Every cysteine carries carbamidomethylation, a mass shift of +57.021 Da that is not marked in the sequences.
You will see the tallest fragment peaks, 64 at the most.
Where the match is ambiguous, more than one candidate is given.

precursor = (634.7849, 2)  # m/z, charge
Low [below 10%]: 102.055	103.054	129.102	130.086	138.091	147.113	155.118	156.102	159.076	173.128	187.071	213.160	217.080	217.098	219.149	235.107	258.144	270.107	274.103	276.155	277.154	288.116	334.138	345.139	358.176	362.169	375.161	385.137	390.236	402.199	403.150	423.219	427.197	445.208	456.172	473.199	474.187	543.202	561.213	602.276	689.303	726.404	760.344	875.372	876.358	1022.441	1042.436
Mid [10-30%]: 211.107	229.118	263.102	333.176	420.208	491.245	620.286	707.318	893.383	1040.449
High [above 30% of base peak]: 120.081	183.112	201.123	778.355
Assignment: EVFDASEASGEK
Conf.: secure, 99%
Alternative assignments: none in contention
Modifications: none | Elemental formula: C53H81N13O23 | Calculated monoisotopic mass: 1267.5568 Da | Share of listed intensity explained: 86% | Cleavages seen: 10 of 11 | Organism: Glycine max
What each peak is: 102.06 is a1, 120.08 is imm(F), 129.10 is y1-H2O, 130.09 is y1-NH3, 147.11 is y1, 159.08 is AS internal, 187.07 is DA internal, 201.12 is a2, 211.11 is b2-H2O, 217.08 is SE internal, 229.12 is b2, 235.11 is FD-CO internal, 258.14 is y2-H2O, 263.10 is FD internal, 270.11 is ASE-H2O internal, 274.10 is DAS internal, 276.16 is y2, 288.12 is ASE internal, 333.18 is y3, 334.14 is FDA internal, 345.14 is EASG internal, 358.18 is b3-H2O, 362.17 is VFD internal, 402.20 is y4-H2O, 420.21 is y4, 473.20 is b4-H2O, 491.25 is y5, 602.28 is y6-H2O, 620.29 is y6, 689.30 is y7-H2O, 707.32 is y7, 760.34 is y8-H2O, 778.36 is y8, 875.37 is y9-H2O, 876.36 is y9-NH3, 893.38 is y9, 1022.44 is y10-H2O, 1040.45 is y10

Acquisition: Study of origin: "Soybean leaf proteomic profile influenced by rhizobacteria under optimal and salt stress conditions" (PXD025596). The sample analysed here came from Glycine max. Sample details: material: leaf; setting: growth chamber, vermiculite; time: 28 days after planting. Protease: trypsin. Acquisition instrument: Q Exactive HF.